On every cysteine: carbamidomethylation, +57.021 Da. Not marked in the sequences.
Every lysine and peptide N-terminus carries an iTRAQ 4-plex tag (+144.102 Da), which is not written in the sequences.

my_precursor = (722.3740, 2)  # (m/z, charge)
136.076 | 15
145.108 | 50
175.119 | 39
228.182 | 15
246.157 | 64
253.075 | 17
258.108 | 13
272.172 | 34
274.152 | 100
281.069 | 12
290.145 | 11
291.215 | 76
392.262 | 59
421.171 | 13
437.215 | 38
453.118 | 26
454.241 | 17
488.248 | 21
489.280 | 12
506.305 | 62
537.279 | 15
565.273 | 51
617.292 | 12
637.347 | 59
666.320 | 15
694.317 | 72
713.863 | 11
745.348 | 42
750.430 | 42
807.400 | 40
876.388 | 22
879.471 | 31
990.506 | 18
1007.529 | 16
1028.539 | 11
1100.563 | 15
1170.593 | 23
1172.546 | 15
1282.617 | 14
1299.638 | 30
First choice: EYQELMNTK (99%)
Mods: only the fixed ones | Precursor mass error: +1.1 ppm | Share of listed intensity explained: 72% | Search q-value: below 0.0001
Ion assignments:
* 291.215 = y1
* 392.262 = y2
* 506.305 = y3
* 637.347 = y4
* 750.430 = y5
* 879.471 = y6
* 1007.529 = y7
* 1170.593 = y8
* 274.152 = b1
* 437.215 = b2
* 565.273 = b3
* 694.317 = b4
* 807.400 = b5
* 489.280 = y3-NH3
* 990.506 = y7-NH3
* 246.157 = a1
* 537.279 = a3
* 666.320 = a4
* 713.863 = p-NH3²⁺
* 258.108 = internal-QE
* 421.171 = internal-YQE
* 136.076 = imm Y
* 145.108 = whole tag

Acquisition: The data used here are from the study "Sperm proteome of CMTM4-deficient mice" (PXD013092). The sample material stems from Mus musculus. Sample conditions: material: sperm; itraq mix: Cmtm4 knockout and wild type. The sample was digested using trypsin. Spectrometer: Q Exactive.